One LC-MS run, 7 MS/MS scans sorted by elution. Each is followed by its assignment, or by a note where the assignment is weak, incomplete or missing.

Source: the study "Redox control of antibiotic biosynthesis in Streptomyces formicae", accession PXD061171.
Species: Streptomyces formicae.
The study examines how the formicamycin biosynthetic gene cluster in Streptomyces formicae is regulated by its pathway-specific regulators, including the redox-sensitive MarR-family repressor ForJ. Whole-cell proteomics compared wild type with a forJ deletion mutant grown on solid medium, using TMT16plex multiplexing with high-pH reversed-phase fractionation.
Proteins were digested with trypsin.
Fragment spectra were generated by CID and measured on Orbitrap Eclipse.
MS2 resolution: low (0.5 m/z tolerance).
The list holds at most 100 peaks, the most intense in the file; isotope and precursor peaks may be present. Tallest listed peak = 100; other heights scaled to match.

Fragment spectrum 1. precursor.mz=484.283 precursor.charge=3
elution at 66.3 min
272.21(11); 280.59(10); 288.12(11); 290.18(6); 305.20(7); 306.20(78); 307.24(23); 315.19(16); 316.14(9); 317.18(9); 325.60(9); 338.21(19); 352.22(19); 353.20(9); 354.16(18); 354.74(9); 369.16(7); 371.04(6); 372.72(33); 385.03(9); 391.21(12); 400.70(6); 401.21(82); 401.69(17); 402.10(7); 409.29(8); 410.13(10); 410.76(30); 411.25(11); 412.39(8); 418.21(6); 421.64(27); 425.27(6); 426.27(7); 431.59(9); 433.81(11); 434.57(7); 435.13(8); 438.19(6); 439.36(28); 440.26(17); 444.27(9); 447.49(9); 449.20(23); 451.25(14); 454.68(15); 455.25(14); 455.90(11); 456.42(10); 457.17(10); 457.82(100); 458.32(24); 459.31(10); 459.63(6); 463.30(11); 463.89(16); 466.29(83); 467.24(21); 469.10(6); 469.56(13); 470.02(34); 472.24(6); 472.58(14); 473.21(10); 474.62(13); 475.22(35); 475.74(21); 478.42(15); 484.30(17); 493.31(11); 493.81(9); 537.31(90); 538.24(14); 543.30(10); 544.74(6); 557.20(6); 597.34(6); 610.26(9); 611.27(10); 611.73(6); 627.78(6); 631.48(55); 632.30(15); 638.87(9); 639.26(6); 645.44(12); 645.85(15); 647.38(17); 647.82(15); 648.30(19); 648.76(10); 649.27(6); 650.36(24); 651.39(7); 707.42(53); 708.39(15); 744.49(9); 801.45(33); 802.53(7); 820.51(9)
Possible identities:
1) (+304.21)-GTPALGLAQYR (99%)
Molecular formula: C59[13C]7H108N16[15N]2O18
Matched intensity: 42%
Protein's organism: Streptomyces formicae
Neutral mass: 1449.827 Da
Ions assigned: y2 at 338.21; b5++ at 372.72; b6++ at 401.21; y7++ at 410.76; b7++ at 457.82; b2 at 463.30; y3 at 466.29; y3 isotope at 467.24; b8++ at 493.31; y4 at 537.31; y4 isotope at 538.24; b4 at 631.48; b4 isotope at 632.30; b10++ at 638.87; y5 at 650.36; y5 isotope at 651.39; y6 at 707.42; y6 isotope at 708.39; b5 at 744.49; b6 at 801.45; b6 isotope at 802.53; y7 at 820.51

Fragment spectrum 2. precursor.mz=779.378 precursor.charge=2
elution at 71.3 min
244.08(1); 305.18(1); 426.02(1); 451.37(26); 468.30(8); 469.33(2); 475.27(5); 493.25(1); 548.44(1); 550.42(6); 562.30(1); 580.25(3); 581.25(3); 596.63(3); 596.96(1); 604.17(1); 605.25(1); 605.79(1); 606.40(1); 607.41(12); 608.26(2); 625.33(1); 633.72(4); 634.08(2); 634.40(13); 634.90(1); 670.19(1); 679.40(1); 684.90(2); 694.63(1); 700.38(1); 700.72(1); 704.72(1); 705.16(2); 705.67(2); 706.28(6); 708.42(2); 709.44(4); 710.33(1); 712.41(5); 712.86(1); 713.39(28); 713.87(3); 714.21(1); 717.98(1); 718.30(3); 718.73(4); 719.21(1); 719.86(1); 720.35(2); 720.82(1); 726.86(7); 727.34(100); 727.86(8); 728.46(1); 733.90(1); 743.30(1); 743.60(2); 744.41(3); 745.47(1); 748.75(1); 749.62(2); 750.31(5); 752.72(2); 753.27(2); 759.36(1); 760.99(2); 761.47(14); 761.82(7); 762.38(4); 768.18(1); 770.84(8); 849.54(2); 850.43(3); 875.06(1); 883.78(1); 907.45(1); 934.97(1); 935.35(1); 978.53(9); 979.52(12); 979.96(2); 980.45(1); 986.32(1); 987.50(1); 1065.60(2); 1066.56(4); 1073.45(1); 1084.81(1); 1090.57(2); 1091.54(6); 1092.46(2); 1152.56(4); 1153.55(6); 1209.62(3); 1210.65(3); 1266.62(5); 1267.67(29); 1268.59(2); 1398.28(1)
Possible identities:
1) (+304.21)-YGPNLESSGGWS (90%)
Molecular formula: C63[13C]7H101N15[15N]2O23
Matched intensity: 11%
Protein's organism: Streptomyces formicae
Neutral mass: 1556.741 Da
Ions assigned: b1 at 468.30; b1 isotope at 469.33; y5-H2O at 475.27; y6 at 580.25; y7 at 709.44; y7 isotope at 710.33; b4-H2O at 718.30; b5 at 849.54; b6 at 978.53; y11 at 1090.57; b8 at 1152.56; b9 at 1209.62; b10 at 1266.62

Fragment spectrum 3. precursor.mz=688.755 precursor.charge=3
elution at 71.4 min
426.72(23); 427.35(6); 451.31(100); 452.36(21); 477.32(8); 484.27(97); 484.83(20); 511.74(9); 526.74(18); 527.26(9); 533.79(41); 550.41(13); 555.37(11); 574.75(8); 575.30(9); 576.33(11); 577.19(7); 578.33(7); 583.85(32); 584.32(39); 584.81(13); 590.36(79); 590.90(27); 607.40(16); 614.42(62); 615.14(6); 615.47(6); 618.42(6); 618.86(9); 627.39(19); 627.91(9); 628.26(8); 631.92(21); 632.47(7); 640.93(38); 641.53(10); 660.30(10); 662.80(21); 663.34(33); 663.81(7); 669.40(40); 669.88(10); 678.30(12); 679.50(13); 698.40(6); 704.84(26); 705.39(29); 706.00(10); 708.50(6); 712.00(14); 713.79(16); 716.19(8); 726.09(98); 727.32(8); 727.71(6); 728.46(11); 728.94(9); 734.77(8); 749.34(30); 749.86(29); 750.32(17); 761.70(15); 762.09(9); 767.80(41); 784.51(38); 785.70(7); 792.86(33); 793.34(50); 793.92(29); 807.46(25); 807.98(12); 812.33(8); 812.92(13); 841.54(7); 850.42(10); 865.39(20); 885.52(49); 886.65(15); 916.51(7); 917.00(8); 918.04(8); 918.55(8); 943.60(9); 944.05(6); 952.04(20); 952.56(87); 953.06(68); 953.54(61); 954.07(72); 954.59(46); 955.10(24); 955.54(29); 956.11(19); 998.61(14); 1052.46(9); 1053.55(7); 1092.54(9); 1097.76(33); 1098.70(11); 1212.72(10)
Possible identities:
1) (+304.21)-K(+304.21)DDVITGLYK(+304.21) (99%)
Molecular formula: C76[13C]21H161N15[15N]6O26
Matched intensity: 35%
Protein's organism: Streptomyces formicae
Neutral mass: 2063.243 Da
Ions assigned: y1 at 451.31; y1 isotope at 452.36; b3++ at 484.27; b4++ at 533.79; b5++ at 590.36; y2 at 614.42; b6++ at 640.93; b7++ at 669.40; b8++ at 726.09; y4 at 784.51; y4 isotope at 785.70; b9++ at 807.46; y5 at 885.52; y5 isotope at 886.65; y6 at 998.61; y7 at 1097.76; y7 isotope at 1098.70; y8 at 1212.72

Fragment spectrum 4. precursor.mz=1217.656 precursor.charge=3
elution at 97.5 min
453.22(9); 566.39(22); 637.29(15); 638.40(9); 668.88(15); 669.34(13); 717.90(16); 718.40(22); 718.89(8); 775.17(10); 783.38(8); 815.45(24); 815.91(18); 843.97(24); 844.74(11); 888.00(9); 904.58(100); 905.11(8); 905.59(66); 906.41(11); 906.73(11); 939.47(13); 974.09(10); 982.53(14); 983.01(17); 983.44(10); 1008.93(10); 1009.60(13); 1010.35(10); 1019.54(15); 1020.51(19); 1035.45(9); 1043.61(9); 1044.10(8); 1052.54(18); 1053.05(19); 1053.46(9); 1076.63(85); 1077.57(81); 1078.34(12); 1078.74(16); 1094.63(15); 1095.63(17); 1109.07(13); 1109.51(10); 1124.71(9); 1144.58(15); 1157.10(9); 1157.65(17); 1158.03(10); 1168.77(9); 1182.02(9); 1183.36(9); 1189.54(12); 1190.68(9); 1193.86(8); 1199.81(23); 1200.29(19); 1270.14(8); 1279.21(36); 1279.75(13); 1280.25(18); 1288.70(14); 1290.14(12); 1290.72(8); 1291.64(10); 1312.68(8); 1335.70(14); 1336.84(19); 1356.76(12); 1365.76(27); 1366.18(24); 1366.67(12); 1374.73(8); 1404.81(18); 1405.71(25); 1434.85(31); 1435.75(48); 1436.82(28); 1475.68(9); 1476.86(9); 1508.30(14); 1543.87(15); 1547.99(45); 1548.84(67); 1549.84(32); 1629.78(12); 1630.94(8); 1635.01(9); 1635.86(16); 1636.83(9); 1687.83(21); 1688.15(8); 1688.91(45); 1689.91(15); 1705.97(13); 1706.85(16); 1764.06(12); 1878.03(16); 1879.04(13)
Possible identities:
1) (+304.21)-LIDEYGVQLVISAGN(+0.98)SGPGANTIGDPGLADK(+304.21) (35%)
2) (+304.21)-LIDEYGVQLVISAGNSGPGANTIGDPGLADK(+304.21) picked at isotope +1 (25%)
3) (+304.21)-LIDEYGVQLVISAGNSGPGAN(+0.98)TIGDPGLADK(+304.21) (20%)
4) (+304.21)-LIDEYGVQ(+0.98)LVISAGNSGPGANTIGDPGLADK(+304.21) (10%)
Protein's organism: Streptomyces formicae
Neutral mass: 3649.946 Da
Ions assigned for the first candidate: y2 at 566.39; y3 at 637.29; y14++ at 815.45; y15++ at 843.97; y6 at 904.58; b15++ at 939.47; b16++ at 983.01; y7 at 1019.54; y20++ at 1052.54; y8 at 1076.63; b7 at 1094.63; y21++ at 1109.07; y24++ at 1279.21; y10 at 1290.72; b9 at 1335.70; y11 at 1404.81; b10 at 1434.85; b11 at 1547.99; y14 at 1629.78; y14 isotope at 1630.94; b12 at 1635.01; b13-H2O at 1688.15; b13-NH3 at 1688.91; b13-NH3 isotope at 1689.91; b13 at 1705.97; b13 isotope at 1706.85; b15 at 1878.03; b15 isotope at 1879.04

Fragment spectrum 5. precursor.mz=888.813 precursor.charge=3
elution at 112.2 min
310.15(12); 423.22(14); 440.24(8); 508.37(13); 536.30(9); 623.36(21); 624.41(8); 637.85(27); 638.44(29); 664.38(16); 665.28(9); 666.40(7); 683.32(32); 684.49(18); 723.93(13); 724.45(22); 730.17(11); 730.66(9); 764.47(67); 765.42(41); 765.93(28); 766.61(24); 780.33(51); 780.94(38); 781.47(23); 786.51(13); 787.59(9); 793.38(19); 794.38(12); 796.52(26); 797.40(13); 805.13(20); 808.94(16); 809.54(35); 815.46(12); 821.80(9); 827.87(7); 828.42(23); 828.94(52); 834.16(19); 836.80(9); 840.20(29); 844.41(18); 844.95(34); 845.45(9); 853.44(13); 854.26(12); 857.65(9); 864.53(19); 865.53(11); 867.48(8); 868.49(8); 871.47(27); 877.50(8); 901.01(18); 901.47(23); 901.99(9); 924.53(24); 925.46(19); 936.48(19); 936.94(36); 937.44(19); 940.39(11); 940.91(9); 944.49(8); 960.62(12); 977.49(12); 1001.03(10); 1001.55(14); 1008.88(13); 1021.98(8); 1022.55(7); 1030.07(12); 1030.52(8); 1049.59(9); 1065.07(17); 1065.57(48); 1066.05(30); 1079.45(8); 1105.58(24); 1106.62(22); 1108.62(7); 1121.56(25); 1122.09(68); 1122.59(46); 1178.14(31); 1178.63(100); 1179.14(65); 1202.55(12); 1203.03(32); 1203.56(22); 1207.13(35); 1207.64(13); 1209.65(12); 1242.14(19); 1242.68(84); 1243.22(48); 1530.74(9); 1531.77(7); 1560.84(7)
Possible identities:
1) (+304.21)-AGFALPVDQAGDIGAIAEGALLGAY (90%)
Molecular formula: C115[13C]7H191N27[15N]2O37
Matched intensity: 36%
Protein's organism: Streptomyces formicae
Neutral mass: 2663.417 Da
Ions assigned: y3 at 310.15; y4 at 423.22; y5 at 536.30; y7 at 664.38; b12++ at 723.93; b5 at 764.47; b5 isotope at 765.42; b13++ at 780.33; y8 at 793.38; y8 isotope at 794.38; b14++ at 808.94; b15++ at 844.95; y9 at 864.53; y9 isotope at 865.53; b16++ at 901.01; b17++ at 936.94; b7 at 960.62; y10 at 977.49; b18++ at 1001.03; y11-H2O at 1030.52; b20++ at 1065.07; y12 at 1105.58; b21++ at 1122.09; b22++ at 1178.63; b9 at 1203.56; b23++ at 1207.13; b24++ at 1242.68

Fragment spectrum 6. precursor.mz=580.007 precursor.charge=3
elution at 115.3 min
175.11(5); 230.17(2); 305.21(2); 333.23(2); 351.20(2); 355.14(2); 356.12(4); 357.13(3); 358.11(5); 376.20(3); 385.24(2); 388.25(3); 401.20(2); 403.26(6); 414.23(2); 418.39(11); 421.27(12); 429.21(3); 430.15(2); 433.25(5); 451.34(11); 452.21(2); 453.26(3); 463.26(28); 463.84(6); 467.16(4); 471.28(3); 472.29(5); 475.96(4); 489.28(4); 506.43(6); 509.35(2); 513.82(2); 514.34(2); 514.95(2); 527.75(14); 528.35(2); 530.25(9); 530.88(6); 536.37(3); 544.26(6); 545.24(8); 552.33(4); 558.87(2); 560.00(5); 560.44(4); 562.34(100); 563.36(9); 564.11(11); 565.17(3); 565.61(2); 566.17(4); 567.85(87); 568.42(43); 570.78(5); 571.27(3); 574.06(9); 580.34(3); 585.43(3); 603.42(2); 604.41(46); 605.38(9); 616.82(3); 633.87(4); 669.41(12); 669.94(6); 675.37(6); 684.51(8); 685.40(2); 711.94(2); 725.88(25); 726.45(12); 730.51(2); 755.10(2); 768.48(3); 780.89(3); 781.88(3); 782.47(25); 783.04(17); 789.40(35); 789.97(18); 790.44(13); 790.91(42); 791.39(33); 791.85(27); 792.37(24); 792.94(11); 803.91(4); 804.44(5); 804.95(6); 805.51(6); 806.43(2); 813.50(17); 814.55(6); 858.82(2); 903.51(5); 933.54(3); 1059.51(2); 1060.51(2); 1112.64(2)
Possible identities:
1) (+304.21)-ALDAIDEVIALIR + a sodium ion in place of a proton (+21.982 Da) (site open) (90%)
Protein's organism: Streptomyces formicae
Neutral mass: 1736.999 Da
Ions assigned: y1 at 175.11; b1 at 376.20; y3 at 401.20; b6++ at 463.26; b2-H2O at 471.28; y4 at 472.29; y8++ at 475.96; b2 at 489.28; b7++ at 527.75; y10++ at 567.85; p-H2O+++ at 574.06; y5 at 585.43; b3 at 604.41; b3 isotope at 605.38; b10++ at 669.41; b4 at 675.37; y6 at 684.51; y6 isotope at 685.40; b11++ at 725.88; b12++ at 782.47; y7 at 813.50; y7 isotope at 814.55

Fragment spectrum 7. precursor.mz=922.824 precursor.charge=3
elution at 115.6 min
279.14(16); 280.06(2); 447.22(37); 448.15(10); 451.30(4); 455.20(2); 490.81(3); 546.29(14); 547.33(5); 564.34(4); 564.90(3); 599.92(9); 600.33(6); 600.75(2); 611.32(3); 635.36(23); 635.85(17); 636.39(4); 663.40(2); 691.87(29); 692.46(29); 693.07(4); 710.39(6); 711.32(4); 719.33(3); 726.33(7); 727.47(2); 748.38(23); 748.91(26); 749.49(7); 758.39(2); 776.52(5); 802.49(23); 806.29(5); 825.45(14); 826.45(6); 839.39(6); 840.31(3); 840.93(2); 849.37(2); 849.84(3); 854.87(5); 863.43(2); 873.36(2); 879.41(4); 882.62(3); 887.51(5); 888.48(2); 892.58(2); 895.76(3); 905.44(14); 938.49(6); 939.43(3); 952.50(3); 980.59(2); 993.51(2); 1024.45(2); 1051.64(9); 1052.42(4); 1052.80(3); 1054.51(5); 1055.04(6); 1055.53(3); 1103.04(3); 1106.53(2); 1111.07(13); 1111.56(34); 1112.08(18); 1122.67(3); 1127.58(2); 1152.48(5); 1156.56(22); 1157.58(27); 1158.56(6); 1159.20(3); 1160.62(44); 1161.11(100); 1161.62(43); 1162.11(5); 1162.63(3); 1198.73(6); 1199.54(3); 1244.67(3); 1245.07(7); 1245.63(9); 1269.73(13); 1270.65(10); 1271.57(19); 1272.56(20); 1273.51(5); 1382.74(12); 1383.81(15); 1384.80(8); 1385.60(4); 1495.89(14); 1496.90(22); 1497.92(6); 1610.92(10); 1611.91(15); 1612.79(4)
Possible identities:
1) (+304.21)-QAIYEAFAAILDPGDEVIVPAPY (99%)
Molecular formula: C124[13C]7H197N25[15N]2O38
Matched intensity: 44%
Protein's organism: Streptomyces formicae
Neutral mass: 2765.450 Da
Ions assigned: y2 at 279.14; y4 at 447.22; y4 isotope at 448.15; y5 at 546.29; y5 isotope at 547.33; b8++ at 599.92; b3-NH3 at 600.33; b9++ at 635.36; b10++ at 691.87; b11++ at 748.91; y7 at 758.39; y8 at 887.51; y8 isotope at 888.48; a6 at 952.50; b6 at 980.59; b17++ at 1054.51; b18++ at 1111.56; b7 at 1127.58; y11 at 1156.56; b19++ at 1161.11; b8 at 1198.73; b8 isotope at 1199.54; b21++ at 1244.67; b9 at 1269.73; b9 isotope at 1270.65; y12 at 1271.57; b10 at 1382.74; b11 at 1495.89; b12 at 1610.92